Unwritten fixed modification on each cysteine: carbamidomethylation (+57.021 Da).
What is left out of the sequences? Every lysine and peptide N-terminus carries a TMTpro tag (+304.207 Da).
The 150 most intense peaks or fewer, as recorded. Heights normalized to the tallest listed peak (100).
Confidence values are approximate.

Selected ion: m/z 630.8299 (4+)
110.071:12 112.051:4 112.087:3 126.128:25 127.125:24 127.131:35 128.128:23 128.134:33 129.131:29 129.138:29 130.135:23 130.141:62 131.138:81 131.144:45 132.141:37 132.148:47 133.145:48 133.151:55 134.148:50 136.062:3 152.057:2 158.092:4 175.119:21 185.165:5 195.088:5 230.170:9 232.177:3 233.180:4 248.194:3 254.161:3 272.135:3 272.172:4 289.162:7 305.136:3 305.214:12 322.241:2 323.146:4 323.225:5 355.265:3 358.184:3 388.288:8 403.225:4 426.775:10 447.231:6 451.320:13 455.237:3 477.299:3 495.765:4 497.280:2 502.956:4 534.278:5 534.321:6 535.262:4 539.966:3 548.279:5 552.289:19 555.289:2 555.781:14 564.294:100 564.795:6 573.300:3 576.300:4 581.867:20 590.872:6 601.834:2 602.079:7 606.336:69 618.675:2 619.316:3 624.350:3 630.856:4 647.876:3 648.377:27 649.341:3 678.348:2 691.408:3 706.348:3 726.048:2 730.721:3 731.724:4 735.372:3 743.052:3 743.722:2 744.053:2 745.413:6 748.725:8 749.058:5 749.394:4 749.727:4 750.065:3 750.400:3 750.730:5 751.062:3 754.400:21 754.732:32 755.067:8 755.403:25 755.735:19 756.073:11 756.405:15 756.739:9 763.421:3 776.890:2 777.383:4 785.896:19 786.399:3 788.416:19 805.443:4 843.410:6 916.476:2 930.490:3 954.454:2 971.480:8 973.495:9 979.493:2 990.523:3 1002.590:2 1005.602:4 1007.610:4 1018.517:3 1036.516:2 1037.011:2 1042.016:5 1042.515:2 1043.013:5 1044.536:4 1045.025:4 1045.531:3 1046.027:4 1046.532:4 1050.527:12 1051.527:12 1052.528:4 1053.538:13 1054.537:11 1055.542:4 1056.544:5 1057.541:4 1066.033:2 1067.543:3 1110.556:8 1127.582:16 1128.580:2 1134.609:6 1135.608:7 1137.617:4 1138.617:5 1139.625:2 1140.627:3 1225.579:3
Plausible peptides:
1. KDTNIDHGQPRPPS[Phospho]NR (high)
PTMs: phosphorylation on S14
Molecular formula: C91[13C]14H173N30[15N]4O35P
Calculated monoisotopic mass: 2519.2891 Da
Error: +0.5 ppm
Share of listed intensity explained: 64%
Cleavages seen: 9 of 15
From protein: Transcription intermediary factor 1-alpha (TRIM24, O15164)
Location: 641-656
Species: Homo sapiens
Order taken from the database: K1-D2, I5-D6, H7-G8, P10-R11, P12-S14
Identified fragments: immonium H 110.07; immonium R-NH3 112.09; tag reporter 126.13; tag reporter 127.13; tag reporter 127.13; tag reporter 128.13; tag reporter 128.13; tag reporter 129.13; tag reporter 129.14; tag reporter 130.14; tag reporter 130.14; tag reporter 131.14; tag reporter 131.14; tag reporter 132.14; tag reporter 132.15; tag reporter 133.15; tag reporter 133.15; tag reporter 134.15; y1-NH3 158.09; y1 175.12; HG internal 195.09; PR internal 254.16; y2-NH3 272.14; y2 289.16; whole tag 305.21; HGQ internal 323.15; y3-H3PO4 358.18; y7-H3PO4++ 403.23; b2++ 426.78; y4-H3PO4 455.24; b3++ 477.30; y9-H3PO4++ 495.77; b8+++ 497.28; b4++ 534.32; b9+++ 539.97; y5-H3PO4 552.29; y10-H3PO4++ 564.29; y10-H3PO4++ isotope 564.80; precursor-H3PO4++++ 606.34; b11+++ 624.35; b6++ 648.38; y12-H3PO4++ 678.35; y13-H3PO4++ 735.37; b8++ 745.41; y14-H3PO4++ 785.90; y14-H3PO4++ isotope 786.40; y7-H3PO4 805.44; y15-H3PO4++ 843.41; y9-H3PO4 990.52; y10-H3PO4 1127.58; y10-H3PO4 isotope 1128.58

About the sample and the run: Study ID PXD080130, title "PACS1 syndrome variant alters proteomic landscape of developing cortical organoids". The sample was taken from Homo sapiens. Conditions of this sample: material: cortical organoids. Digestion of the proteins employed trypsin. The instrument was Orbitrap Fusion Lumos, and the fragmentation method was HCD.